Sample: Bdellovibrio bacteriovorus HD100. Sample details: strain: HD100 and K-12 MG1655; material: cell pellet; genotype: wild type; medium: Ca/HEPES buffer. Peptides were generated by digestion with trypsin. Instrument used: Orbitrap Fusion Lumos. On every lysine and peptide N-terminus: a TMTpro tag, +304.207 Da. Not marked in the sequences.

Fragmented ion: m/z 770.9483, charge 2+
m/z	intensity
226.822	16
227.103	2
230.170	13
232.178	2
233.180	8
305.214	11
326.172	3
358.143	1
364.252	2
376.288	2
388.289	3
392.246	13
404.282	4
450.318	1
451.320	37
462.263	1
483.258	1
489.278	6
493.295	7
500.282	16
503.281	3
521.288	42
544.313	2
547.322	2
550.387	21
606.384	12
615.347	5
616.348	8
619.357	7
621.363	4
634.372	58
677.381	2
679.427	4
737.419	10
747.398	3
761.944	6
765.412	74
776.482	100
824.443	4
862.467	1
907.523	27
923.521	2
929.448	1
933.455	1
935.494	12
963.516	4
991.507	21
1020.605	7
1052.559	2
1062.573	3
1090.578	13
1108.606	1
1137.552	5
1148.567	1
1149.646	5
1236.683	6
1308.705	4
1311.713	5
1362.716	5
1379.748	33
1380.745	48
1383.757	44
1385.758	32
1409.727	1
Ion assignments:
PE internal 227.103
cleaved tag 305.214
PEV internal 326.172
MPE internal 358.143
a1 364.252
b1 392.246
y1 451.320
a2 493.295
b2-H2O 503.281
b2 521.288
y2 550.387
b3 634.372
y3 679.427
a4 737.419
b4-H2O 747.398
precursor-H2O^2 761.944
b4 765.412
y4 776.482
b5 862.467
y5 907.523
a6 963.516
b6 991.507
y6 1020.605
b7 1090.578
y7 1149.646
What it could be:
* SEIMPEVK: 0.99
Precursor error: -0.5 ppm; Matched intensity: 59%; Backbone bonds with an ion: 7 of 7; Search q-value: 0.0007; Source protein: Membrane protein insertase YidC (yidC, Q6MGL3); Residues: 267-274; Protein's organism: Bdellovibrio bacteriovorus